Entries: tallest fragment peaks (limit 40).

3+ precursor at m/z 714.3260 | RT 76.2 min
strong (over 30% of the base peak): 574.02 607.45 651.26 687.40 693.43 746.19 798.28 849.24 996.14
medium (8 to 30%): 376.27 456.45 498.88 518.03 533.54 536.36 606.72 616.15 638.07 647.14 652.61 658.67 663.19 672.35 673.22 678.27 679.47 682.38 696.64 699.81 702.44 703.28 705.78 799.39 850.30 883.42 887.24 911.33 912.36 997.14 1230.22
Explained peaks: y1 +K[TMT6plex] at 376.27, y2 +C[Carbamidomethyl] at 536.36, y3 +D at 651.26, y4 +M[Oxidation] at 798.28, y5 +I at 911.33, y5(2+) at 456.45, y8(2+) +FSM[Oxidation] at 647.14, b6 at 849.24, b7 +F at 996.14, b7(2+) at 498.88, b9(2+) +SM[Oxidation] at 616.15, b10(2+) +I at 672.35, b11(2+) +M[Oxidation] at 746.19, b13(2+) +DC[Carbamidomethyl] at 883.42, b9-18(2+) at 606.72, b10-18(2+) at 663.19, y9-18(2+) or b5-18 at 702.44, y4 iso1 at 799.39, b6 iso1 at 850.30, y5 iso1 at 912.36, b7 iso1 at 997.14
Candidates, best first: {"[TMT6plex]-MAC[Carbamidomethyl]GAEFSM[Oxidation]IM[Oxidation]DC[Carbamidomethyl]K[TMT6plex]": "95%"}
PTMs: a TMT 6/10/11-plex tag on the N-terminus, carbamidomethylation on C3, oxidation on M9, oxidation on M11, carbamidomethylation on C13 and a TMT 6/10/11-plex tag on K14; Theoretical neutral mass: 2139.9537 Da; Backbone bonds with an ion: 7 of 13; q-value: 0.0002; Protein: Protein RCC2 (RCC2, Q9P258); Protein positions: 259-272; Order not fixed by the main ion series: M1-E6, S8-M9

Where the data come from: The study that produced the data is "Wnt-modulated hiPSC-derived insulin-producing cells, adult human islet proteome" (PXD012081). Organism of origin: Homo sapiens. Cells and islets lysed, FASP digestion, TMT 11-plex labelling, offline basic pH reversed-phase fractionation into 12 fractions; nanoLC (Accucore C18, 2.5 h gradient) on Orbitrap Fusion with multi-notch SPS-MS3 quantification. For digestion, trypsin was used. The measurements used Orbitrap Fusion as the mass spectrometer and CID for fragmentation. Fragment tolerance: 0.5 m/z.